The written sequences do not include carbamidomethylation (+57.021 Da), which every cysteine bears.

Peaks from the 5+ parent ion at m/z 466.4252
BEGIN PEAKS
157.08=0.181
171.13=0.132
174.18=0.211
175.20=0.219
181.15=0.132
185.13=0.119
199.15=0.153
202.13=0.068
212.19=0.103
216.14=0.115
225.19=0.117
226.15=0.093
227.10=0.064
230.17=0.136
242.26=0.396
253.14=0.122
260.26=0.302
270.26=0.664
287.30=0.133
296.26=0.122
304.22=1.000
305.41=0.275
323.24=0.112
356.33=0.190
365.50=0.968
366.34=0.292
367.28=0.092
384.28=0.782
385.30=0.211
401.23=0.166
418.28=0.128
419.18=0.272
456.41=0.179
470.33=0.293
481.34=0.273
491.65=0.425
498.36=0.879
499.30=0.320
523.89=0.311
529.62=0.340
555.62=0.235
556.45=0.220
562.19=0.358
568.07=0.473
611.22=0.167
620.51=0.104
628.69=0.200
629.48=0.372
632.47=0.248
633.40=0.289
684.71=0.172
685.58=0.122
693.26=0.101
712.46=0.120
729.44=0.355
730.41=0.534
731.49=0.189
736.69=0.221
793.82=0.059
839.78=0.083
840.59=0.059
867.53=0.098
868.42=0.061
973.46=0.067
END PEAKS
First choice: RINNEDNSQFKDHPTLN[Deamidated]ER
Probability: 95%
Mods: deamidation on N17
Calculated monoisotopic mass: 2327.0890 Da
Error: +0.2 ppm
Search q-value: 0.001
Species: Homo sapiens
Stretches of unproven order: R1-I2, N7-S8, F10-D12, T15-L16
Assignments: 175.20 = y1, 242.26 = a2, 270.26 = b2, 304.22 = y2, 356.33 = a3, 384.28 = b3, 385.30 = b3 13C, 401.23 = y3-H2O, 419.18 = y3, 470.33 = a4, 481.34 = b4-NH3, 491.65 = y12+++ or y8++, 498.36 = b4, 499.30 = b4 13C, 529.62 = y13+++, 568.07 = y14+++, 629.48 = y10++, 633.40 = y5, 693.26 = y11++, 712.46 = y6-H2O, 730.41 = y6, 793.82 = y13++, 867.53 = y7, 868.42 = y7 13C

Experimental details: The sample material stems from Homo sapiens. Experimental condition: strain: HEK293T; material: cells; treatment: tandem affinity purification with SFB-TLK1 bait; extract: streptavidin and S-protein affinity purified complexes. Protein cleavage by trypsin. Instrument | Orbitrap Fusion Lumos. MS2 resolution: low (0.5 m/z tolerance).